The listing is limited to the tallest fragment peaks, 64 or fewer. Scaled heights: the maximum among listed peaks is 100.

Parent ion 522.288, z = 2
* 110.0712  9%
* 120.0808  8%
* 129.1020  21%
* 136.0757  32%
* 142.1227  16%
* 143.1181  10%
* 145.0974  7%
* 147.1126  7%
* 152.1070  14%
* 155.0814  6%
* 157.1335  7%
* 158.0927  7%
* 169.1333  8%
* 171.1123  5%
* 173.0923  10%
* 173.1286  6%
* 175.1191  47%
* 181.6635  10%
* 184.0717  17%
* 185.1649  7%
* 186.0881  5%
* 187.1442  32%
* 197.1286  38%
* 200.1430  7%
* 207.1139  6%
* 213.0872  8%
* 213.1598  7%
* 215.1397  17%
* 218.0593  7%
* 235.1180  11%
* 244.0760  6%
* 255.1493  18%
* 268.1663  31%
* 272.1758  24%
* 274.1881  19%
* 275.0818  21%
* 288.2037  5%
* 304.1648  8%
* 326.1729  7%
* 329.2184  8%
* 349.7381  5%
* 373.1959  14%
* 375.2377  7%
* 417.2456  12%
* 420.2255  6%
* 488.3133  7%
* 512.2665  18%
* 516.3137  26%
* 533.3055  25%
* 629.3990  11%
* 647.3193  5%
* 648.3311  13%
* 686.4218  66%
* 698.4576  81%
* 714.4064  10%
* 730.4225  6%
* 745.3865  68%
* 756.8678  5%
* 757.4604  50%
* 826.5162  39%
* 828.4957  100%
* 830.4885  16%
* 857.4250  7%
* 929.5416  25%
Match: GC[Carbamidomethyl]GAPLLSLR
Estimated confidence: confident, 99%
Mods: carbamidomethylation on C2; Molecular formula: C44H78N14O13S; Theoretical neutral mass: 1042.5593 Da; Source protein: Uncharacterized protein Rv1480 (Rv1480, P9WLX5); Residues: 283-292; Species: Mycobacterium tuberculosis; Residues the ladder does not order: G1-C2, P5-L7
Assignments:
* 110.0712  9% ?
* 120.0808  8% ?
* 129.1020  21% ?
* 136.0757  32% ?
* 142.1227  16% ?
* 143.1181  10% ?
* 145.0974  7% ?
* 147.1126  7% ?
* 152.1070  14% ?
* 155.0814  6% ?
* 157.1335  7% ?
* 158.0927  7% y1-NH3
* 169.1333  8% ?
* 171.1123  5% ?
* 173.0923  10% ?
* 173.1286  6% ?
* 175.1191  47% y1
* 181.6635  10% ?
* 184.0717  17% ?
* 185.1649  7% ?
* 186.0881  5% ?
* 187.1442  32% ?
* 197.1286  38% ?
* 200.1430  7% ?
* 207.1139  6% ?
* 213.0872  8% ?
* 213.1598  7% ?
* 215.1397  17% ?
* 218.0593  7% b2
* 235.1180  11% ?
* 244.0760  6% ?
* 255.1493  18% ?
* 268.1663  31% ?
* 272.1758  24% ?
* 274.1881  19% ?
* 275.0818  21% b3
* 288.2037  5% y2
* 304.1648  8% ?
* 326.1729  7% ?
* 329.2184  8% ?
* 349.7381  5% ?
* 373.1959  14% ?
* 375.2377  7% y3
* 417.2456  12% ?
* 420.2255  6% ?
* 488.3133  7% ?
* 512.2665  18% ?
* 516.3137  26% ?
* 533.3055  25% ?
* 629.3990  11% ?
* 647.3193  5% ?
* 648.3311  13% ?
* 686.4218  66% ?
* 698.4576  81% y6
* 714.4064  10% ?
* 730.4225  6% ?
* 745.3865  68% ?
* 756.8678  5% ?
* 757.4604  50% ?
* 826.5162  39% y8
* 828.4957  100% ?
* 830.4885  16% ?
* 857.4250  7% ?
* 929.5416  25% ?
Likely interfering peptide: LTAAGLVLER, 2+, precursor 521.82. Ions: 215.1397 = b2; 304.1648 = y2; 417.2456 = y3; 516.3137 = y4; 629.3990 = y5; 686.4218 = y6; 757.4604 = y7; 828.4957 = y8; 929.5416 = y9

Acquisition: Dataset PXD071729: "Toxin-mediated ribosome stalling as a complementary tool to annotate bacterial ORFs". Material from Mycobacterium tuberculosis H37Rv was analysed. Proteolysis was carried out with trypsin. Measurements were performed with Orbitrap Eclipse as the instrument.